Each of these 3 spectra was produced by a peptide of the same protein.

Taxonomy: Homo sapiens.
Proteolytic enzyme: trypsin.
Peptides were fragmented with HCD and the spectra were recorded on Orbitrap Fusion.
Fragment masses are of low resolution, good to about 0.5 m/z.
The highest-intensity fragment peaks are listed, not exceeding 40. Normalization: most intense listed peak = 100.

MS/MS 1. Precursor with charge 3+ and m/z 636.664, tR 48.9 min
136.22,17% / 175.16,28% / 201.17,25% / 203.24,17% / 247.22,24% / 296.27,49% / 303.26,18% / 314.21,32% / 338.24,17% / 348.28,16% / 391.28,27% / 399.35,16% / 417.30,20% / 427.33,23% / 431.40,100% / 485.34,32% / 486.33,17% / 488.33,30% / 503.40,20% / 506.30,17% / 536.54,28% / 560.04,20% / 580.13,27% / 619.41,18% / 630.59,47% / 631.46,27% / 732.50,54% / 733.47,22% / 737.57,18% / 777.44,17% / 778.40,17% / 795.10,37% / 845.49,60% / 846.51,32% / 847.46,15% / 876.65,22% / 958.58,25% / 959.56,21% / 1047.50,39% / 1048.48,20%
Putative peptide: YRDLIEAADTIGQMRR, 99%
Peaks accounted for: b7^2+ or y7^2+ 431.40, y9 or b9 1047.50, y14^2+ 795.10, y2-NH3 314.21, y1 175.16, y10^2+ 560.04, b2-NH3 303.26, y13^2+ 737.57, Y immonium 136.22

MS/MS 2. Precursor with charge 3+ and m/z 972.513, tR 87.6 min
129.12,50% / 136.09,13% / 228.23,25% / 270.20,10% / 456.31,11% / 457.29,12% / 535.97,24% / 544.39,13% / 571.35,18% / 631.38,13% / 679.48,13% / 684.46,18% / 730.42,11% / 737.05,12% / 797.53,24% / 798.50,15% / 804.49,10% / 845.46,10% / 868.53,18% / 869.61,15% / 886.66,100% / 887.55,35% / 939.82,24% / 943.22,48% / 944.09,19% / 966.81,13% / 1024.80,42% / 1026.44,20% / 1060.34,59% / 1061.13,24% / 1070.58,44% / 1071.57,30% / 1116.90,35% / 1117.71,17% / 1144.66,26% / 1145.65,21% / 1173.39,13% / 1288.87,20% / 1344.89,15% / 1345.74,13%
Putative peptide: VKLDDLLAYLPSDDSSLPKDVSPTQAK, 99%
Peaks accounted for: y17^2+ 886.66, y20^2+ 1060.34, y1-H2O 129.12, y18^2+ 943.22, y10 1070.58, y19^2+ 1024.80, y21^2+ 1116.90, y10 13C 1071.57, b10 1144.66, b2 228.23, y26^3+ 939.82, b7 797.53, y10^2+ 535.97, b10 13C 1145.65, b8 868.53, b5 571.35, b6 684.46, b7 13C 798.50, y25^2+ 1344.89, y13^2+ 679.48, Y immonium 136.09, y5 544.39, y22^2+ 1173.39, y6 631.38, p-H2O^3+ 966.81, y14^2+ 737.05, b4 456.31, y7 730.42, y8 845.46

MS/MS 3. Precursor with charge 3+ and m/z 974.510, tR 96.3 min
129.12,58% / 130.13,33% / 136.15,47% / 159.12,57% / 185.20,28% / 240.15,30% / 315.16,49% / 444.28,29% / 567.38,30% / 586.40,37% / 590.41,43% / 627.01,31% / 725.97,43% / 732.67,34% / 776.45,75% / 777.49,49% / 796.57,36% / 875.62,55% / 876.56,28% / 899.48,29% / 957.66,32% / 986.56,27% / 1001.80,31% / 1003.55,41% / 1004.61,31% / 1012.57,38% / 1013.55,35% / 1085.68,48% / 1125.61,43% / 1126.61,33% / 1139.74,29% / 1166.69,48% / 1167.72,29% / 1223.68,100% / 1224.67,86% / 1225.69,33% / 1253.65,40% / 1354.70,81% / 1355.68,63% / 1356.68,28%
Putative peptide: WQEVKEVLLQQSVMGYQVWSSAVVK, 99%
Peaks accounted for: y11 1223.68, y11 13C 1224.67, y12 1354.70, y7 776.45, y12 13C 1355.68, y1-H2O 129.12, W immonium 159.12, y8 875.62, b2 315.16, y7 13C 777.49, y10 1166.69, Y immonium 136.15, b9 1125.61, y6 590.41, y9 1003.55, b21^2+ or b10 1253.65, b8 1012.57, b9 13C 1126.61, y9 13C 1004.61, b7 899.48, b3 444.28, y10 13C 1167.72, y8 13C 876.56, y9-NH3 986.56

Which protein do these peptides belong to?
Conserved oligomeric Golgi complex subunit 1 (COG1, Q8WTW3).

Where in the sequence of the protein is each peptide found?
YRDLIEAADTIGQMRR (56-71), VKLDDLLAYLPSDDSSLPKDVSPTQAK (527-553), WQEVKEVLLQQSVMGYQVWSSAVVK (667-691).

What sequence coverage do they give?
Coverage = 68/980 residues = 7%.